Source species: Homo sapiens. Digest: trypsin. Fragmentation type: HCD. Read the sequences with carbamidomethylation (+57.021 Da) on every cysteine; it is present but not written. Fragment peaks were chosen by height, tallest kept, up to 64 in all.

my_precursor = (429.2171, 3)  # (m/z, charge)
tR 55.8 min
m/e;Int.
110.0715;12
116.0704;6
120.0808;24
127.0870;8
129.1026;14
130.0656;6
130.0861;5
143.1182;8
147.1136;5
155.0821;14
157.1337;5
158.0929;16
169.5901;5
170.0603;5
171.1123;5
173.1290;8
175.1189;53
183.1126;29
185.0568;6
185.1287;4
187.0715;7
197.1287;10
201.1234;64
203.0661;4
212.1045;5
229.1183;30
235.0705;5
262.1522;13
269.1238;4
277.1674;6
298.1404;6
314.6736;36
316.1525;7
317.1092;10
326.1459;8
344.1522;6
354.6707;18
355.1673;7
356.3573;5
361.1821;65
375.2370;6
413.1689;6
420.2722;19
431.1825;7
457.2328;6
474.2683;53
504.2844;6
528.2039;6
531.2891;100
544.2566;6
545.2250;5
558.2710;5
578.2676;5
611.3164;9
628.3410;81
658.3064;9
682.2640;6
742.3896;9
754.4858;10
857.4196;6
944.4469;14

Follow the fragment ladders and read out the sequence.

Since the precursor at m/z 429.2171 has charge 3+, its neutral mass is 1284.629 Da.

y-ion ladder, read starting at the C-terminus, from H2O plus a proton (19.018):
y1 175.1189: +156.1011 = R
y 361.1821: +186.0632 = a gap that may be W, or A + D, or E + G (this step gives no order)
y 474.2683: +113.0862 = L/I
y 531.2891: +57.0208 = G
y 628.3410: +97.0519 = P
y 742.3896: +114.0486 = N
y 857.4196: +115.0300 = D
y 944.4469: +87.0273 = S
Remaining mass between the last y ion and MH+: 341.19 = an open gap

b series (read from the N-terminus; start 1.007, a proton):
b2 229.1183: +228.1110 = a gap that may be D + L/I, or E + V, or M + P (this step gives no order)
b 544.2566: +315.1383 = a gap that may be E + W (this step gives no order)
b 658.3064: +114.0498 = N

Between the cleavages of b 229.1183 and y 944.4469, by the precursor mass: 113.08 = L/I

Reading, N- to C-terminus: <228.1110>LSDNPGL<186.0632>R (unresolved stretches are given as masses). Any L could be I.

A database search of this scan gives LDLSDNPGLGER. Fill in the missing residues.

Gap 228.1110 -> LD (228.111)
Gap 186.0632 -> GE (186.064)
The whole peptide comes to 1284.631 Da, against 1284.629 measured.

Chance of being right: 0.99
What each peak is: y1 at 175.1189, y3 at 361.1821, y4 at 474.2683, y5 at 531.2891, y6 at 628.3410, y6^2 at 314.6736, y7 at 742.3896, y8 at 857.4196, y9 at 944.4469, b2 at 229.1183, b5 at 544.2566, b6 at 658.3064, y1-17 at 158.0929, y3-17 at 344.1522, y4-17 at 457.2328, y6-17 at 611.3164, y11-17^2 at 578.2676, a2 at 201.1234, PG-28 internal at 127.0870, GL-28 internal at 143.1182, PG internal at 155.0821, GL internal at 171.1123, SD-18 internal at 185.0568, GE internal at 187.0715, SD internal at 203.0661, NP internal at 212.1045, NPG internal at 269.1238, DLS-18 internal at 298.1404, DLS internal at 316.1525, SDN internal at 317.1092